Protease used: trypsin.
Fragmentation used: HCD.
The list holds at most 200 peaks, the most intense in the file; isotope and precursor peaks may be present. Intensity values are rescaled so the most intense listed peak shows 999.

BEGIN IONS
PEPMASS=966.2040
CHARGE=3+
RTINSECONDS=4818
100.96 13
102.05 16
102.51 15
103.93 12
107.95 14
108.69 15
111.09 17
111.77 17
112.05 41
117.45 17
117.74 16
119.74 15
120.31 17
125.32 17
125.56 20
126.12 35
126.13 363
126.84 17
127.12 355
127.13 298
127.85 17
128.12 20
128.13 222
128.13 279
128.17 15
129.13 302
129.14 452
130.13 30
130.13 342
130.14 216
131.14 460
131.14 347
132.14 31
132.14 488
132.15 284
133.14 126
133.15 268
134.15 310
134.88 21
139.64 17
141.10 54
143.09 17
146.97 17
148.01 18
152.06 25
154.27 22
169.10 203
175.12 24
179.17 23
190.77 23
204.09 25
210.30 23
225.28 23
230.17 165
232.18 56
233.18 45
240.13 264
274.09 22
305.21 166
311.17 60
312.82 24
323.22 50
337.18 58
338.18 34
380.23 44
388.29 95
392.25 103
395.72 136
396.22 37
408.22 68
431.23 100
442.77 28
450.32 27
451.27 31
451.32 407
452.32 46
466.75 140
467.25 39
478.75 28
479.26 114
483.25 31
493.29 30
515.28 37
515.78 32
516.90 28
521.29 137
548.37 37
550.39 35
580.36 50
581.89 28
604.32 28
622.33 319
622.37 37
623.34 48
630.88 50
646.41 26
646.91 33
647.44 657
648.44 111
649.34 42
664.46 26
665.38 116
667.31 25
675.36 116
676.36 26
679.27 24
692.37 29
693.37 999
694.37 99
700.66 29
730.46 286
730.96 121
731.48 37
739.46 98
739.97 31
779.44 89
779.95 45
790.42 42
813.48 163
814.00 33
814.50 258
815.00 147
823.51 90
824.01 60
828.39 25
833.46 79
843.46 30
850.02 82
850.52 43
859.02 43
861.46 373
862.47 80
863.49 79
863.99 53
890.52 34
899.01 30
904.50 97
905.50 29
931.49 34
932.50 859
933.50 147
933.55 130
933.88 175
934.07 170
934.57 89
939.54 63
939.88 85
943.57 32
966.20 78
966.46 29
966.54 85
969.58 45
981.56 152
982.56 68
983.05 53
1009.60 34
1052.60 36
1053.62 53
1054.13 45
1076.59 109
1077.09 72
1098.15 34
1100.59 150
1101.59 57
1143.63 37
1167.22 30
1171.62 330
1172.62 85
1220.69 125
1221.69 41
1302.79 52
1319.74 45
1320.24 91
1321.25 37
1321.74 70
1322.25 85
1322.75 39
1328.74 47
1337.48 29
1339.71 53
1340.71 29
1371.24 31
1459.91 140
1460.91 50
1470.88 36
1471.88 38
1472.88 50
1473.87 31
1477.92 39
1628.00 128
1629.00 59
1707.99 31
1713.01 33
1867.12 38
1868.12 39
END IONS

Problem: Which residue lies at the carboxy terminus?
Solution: Lysine [K].

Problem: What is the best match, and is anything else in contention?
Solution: (+304.21)-SETAPAAPAAPAPAEK(+304.21)T(+79.97)PVK(+304.21)
Match probability: 99%

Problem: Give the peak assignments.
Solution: b(4) (693.37); b(7) (932.50); y(3) (647.44); reporter ion (132.14); reporter ion (131.14); reporter ion (129.14); y(1) (451.32); b(6) (861.46); reporter ion (126.13); reporter ion (127.12); reporter ion (131.14); reporter ion (130.13); b(10) (1171.62); b(3) (622.33); reporter ion (134.15); reporter ion (129.13); reporter ion (127.13); y(8)-H3PO4++ (730.46); reporter ion (132.15); reporter ion (128.13); reporter ion (133.15); int(APA) (240.13); y(10)-H3PO4++ (814.50); reporter ion (128.13); reporter ion (130.14); int(AP) (169.10); precursor-H3PO4+++ 13C (933.88); y(13)-H3PO4++ (934.07); tag ion (305.21); b(9) (1100.59); y(10)-H3PO4++ 13C (815.00); b(7) 13C (933.50); y(8)-H3PO4 (1459.91); b(2) (521.29); precursor-H3PO4+++ (933.55); y(10)-H3PO4 (1628.00); reporter ion (133.14); y(8)-H3PO4++ 13C (730.96); a(4) (665.38); b(4)-H2O (675.36); int(PAAPAA) (479.26); y(3) 13C (648.44); b(17)-H3PO4++ (1076.59); b(1) (392.25); b(4) 13C (694.37); a(7) (904.50); y(13)-H3PO4++ 13C (934.57); y(8)++ (779.44); precursor+++ 13C (966.54); b(10) 13C (1172.62); y(11)-H3PO4++ (850.02); b(6) 13C (862.47); a(6) (833.46); y(10)++ (863.49); precursor+++ (966.20); b(17)-H3PO4++ 13C (1077.09); int(PAAPA) (408.22); int(APAA) (311.17); y(10)-H3PO4 13C (1629.00); int(PAAP) (337.18); b(9) 13C (1101.59); int(AP-CO) (141.10); b(12) (1339.71); y(16)-H3PO4++ (1053.62); y(10)++ 13C (863.99); y(8)-H3PO4 13C (1460.91); y(5)++ (630.88); b(3) 13C (623.34); y(1) 13C (452.32); y(8)++ 13C (779.95); y(16)-H3PO4++ 13C (1054.13); y(14)-H3PO4++ (969.58); y(11)-H3PO4++ 13C (850.52); b(5) (790.42); y(13)-H3PO4 13C (1868.12); y(13)-H3PO4 (1867.12); a(10) (1143.63); y(5)-NH3++ (622.37); y(2) (550.39); reporter ion (126.12); y(6)-H3PO4++ 13C (646.91); reporter ion (132.14); a(2) (493.29); reporter ion (130.13); b(6)-H2O (843.46); y(11)++ (899.01); a(7) 13C (905.50); b(12) 13C (1340.71); y(5)-H3PO4++ (581.89); b(3)-H2O (604.32); y(6)-H3PO4++ (646.41); b(4)-H2O 13C (676.36); reporter ion (128.12); imm. E (102.05)

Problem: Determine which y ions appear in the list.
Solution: y1, y2, y3, y5, y8, y10 and y11.

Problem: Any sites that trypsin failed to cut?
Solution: 1, located after K16.

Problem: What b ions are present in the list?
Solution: b1, b2, b3, b4, b5, b6, b7, b9, b10 and b12.

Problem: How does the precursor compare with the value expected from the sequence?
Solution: With a calculated m/z of 966.2049, the error comes to -0.9 ppm.